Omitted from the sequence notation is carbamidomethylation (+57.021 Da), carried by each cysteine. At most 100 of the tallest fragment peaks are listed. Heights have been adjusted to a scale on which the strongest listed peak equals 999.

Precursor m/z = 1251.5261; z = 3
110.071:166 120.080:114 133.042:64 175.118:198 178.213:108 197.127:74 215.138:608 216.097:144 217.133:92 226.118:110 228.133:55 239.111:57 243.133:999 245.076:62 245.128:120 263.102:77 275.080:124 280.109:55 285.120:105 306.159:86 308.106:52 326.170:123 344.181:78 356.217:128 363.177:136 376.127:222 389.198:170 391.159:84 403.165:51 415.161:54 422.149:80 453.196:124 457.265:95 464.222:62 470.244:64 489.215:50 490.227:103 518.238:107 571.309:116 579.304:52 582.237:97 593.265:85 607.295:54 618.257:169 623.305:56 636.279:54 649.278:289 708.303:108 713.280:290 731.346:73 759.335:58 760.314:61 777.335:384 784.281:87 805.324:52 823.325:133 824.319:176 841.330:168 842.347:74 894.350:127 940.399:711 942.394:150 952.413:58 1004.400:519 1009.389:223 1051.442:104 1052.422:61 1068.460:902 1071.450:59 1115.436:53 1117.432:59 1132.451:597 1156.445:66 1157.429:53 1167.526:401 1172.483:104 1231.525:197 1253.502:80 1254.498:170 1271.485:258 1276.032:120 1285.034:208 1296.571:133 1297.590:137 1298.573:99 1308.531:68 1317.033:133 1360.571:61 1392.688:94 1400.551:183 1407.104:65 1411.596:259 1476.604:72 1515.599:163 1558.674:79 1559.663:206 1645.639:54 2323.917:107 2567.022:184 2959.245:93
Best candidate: LEITNCFPFPQHTEDDADFDEVQYQMEM(ox)MR
Confidence: fairly confident
Lower-ranked matches: LEITNCFPFPQHTEDDADFDEVQYQMEMM(ox)R (doubtful)
Too few site-determining ions to place the modification firmly.
Error: -0.3 ppm
Cleavages seen: 15 of 29
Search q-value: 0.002
What each peak is (best match): 175.118 -> y1 | 306.159 -> y2 | 453.196 -> y3 | 582.237 -> y4 | 713.280 -> y5 | 841.330 -> y6 | 1004.400 -> y7 | 1132.451 -> y8 | 1231.525 -> y9 | 1360.571 -> y10 | 243.133 -> b2 | 356.217 -> b3 | 457.265 -> b4 | 571.309 -> b5 | 731.346 -> b6 | 389.198 -> y3-64 | 518.238 -> y4-64 | 649.278 -> y5-64 | 777.335 -> y6-64 | 823.325 -> y6-18 | 824.319 -> y6-17 | 940.399 -> y7-64 | 1068.460 -> y8-64 | 1115.436 -> y8-17 | 1167.526 -> y9-64 | 1296.571 -> y10-64 | 1411.596 -> y11-64 | 1558.674 -> y12-64 | 215.138 -> a2 | 326.170 -> EIT-18 internal | 344.181 -> EIT internal | 363.177 -> PQH internal | 376.127 -> TNC internal | 422.149 -> NCF internal | 464.222 -> PQHT internal | 489.215 -> ITNC internal | 593.265 -> PQHTE internal | 607.295 -> PFPQH internal | 110.071 -> Imm-H | 120.080 -> Imm-F | 133.042 -> Imm-C(cam)

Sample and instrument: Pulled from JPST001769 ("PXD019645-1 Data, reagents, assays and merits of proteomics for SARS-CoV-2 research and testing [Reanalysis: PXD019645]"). Peptides were produced with trypsin as the protease. Spectrometer: Orbitrap Fusion Lumos.